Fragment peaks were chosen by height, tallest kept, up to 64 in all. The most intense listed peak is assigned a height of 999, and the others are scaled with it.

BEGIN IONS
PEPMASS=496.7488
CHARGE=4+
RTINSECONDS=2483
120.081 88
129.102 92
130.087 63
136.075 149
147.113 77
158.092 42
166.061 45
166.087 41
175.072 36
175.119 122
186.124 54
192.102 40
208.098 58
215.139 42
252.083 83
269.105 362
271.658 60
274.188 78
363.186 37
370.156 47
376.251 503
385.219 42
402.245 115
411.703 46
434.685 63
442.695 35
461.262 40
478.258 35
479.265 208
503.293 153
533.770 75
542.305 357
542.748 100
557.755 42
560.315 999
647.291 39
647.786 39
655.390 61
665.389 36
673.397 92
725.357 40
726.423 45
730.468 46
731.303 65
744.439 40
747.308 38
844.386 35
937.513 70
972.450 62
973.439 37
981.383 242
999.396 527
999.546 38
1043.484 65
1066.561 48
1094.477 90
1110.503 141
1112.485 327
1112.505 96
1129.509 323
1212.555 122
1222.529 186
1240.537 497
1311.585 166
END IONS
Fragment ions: y1+ +R = 175.119 | y2+ +V = 274.188 | y3+ +Q = 402.245 | y4+ +T = 503.293 | y5+ +G = 560.315 | y6+ +L = 673.397 | y7+ +A = 744.439 | b2+ +MH = 269.105 | b3+ +T = 370.156 | b6+ +TFE = 747.308 | b7++ +H = 442.695 | b8+ +D = 999.396 | b9+ +I = 1112.485 | b10+ +Q = 1240.537 | b11+ +A = 1311.585 | y1-NH3+ = 158.092 | y3-NH3+ = 385.219 | y5-H2O+ = 542.305 | y5-H2O++ = 271.658 | y6-H2O+ = 655.390 | y7-H2O+ = 726.423 | b8-H2O+ = 981.383 | b9-H2O+ = 1094.477 | b10-H2O+ = 1222.529 | b11-H2O++ = 647.291 | b11-NH3++ = 647.786 | F immonium = 120.081
Suggested sequence: MHTTFEHDIQALGTQVR (99%)
Share of listed intensity explained: 61%
Bond coverage: 13 of 16
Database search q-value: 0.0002
Protein match: Spectrin beta chain, non-erythrocytic 1 (SPTBN1, Q01082)
Measured neutral mass: 1982.966 Da
Residues the ladder does not order: M1-H2, T4-E6

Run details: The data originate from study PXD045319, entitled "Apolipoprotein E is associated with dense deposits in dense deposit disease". Species: Homo sapiens. Recorded for this sample: material: laser-microdissected glomeruli (FFPE kidney biopsy). Proteolytic enzyme: trypsin.